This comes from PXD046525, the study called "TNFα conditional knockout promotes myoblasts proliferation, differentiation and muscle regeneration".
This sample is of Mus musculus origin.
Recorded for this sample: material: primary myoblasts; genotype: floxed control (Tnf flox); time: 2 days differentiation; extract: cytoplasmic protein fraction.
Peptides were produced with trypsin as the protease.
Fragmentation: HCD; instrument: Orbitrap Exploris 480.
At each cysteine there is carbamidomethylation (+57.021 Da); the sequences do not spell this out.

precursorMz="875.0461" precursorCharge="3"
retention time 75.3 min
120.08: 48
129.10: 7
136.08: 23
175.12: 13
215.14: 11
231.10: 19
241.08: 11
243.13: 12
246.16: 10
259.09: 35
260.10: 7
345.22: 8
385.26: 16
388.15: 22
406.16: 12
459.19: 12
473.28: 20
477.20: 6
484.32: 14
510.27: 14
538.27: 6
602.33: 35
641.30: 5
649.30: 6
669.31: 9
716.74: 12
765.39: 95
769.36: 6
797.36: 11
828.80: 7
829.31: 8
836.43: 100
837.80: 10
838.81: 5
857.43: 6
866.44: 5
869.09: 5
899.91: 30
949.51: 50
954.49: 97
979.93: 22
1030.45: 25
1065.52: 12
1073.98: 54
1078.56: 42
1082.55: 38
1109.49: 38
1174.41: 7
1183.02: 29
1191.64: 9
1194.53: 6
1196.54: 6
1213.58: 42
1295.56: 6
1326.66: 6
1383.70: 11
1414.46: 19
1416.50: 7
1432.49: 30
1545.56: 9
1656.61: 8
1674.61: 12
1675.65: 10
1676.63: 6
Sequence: EEFASTCPDDEEIELAYEQVAR plus a sodium ion in place of a proton (+21.982 Da), site not determined (confidence 90%)
Organism: Mus musculus
Peak labels:
120.08: F immonium
136.08: Y immonium
175.12: y1
215.14: internal-EI-CO
231.10: a2
241.08: b2-H2O
243.13: internal-EI
246.16: y2
259.09: b2
345.22: y3
388.15: b3-H2O
406.16: b3
459.19: b4-H2O
473.28: y4
477.20: b4
602.33: y5
765.39: y6
836.43: y7
899.91: y15 2+
949.51: y8
979.93: y16 2+
1030.45: y17 2+
1073.98: y18 2+
1078.56: y9
1109.49: y19 2+
1174.41: b10
1183.02: y20 2+
1191.64: y10
1414.46: b12-H2O
1432.49: b12
1545.56: b13
1656.61: b14-H2O
1674.61: b14